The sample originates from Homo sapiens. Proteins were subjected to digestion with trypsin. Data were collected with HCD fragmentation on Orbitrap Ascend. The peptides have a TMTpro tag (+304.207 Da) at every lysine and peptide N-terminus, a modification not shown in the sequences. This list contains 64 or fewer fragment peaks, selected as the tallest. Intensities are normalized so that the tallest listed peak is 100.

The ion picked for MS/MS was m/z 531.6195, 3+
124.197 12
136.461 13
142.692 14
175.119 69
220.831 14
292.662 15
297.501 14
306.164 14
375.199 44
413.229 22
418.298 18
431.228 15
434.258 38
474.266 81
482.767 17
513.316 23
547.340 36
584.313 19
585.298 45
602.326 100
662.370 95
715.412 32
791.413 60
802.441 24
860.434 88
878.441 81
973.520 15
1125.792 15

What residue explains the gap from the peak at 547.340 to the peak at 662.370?
The separation is 115.030, consistent with aspartate (D) at residue mass 115.027.

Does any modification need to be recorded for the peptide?
Nope.

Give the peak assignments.
175.119 y1+, 375.199 y3+, 474.266 y4+, 602.326 y5+, 715.412 y6+, 802.441 y7+, 434.258 b1+, 547.340 b2+, 662.370 b3+, 791.413 b4+, 878.441 b5+, 584.313 y5-H2O+, 585.298 y5-NH3+, 292.662 y5-H2O++, 860.434 b5-H2O+, 973.520 b6-H2O+

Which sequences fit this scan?
ELDESLQVAER - 99%

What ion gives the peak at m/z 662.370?
Ion b3+ is the peak at m/z 662.370: the first 3 residues (ELD), charge 1+.

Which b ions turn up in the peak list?
b1, b2, b3, b4 and b5.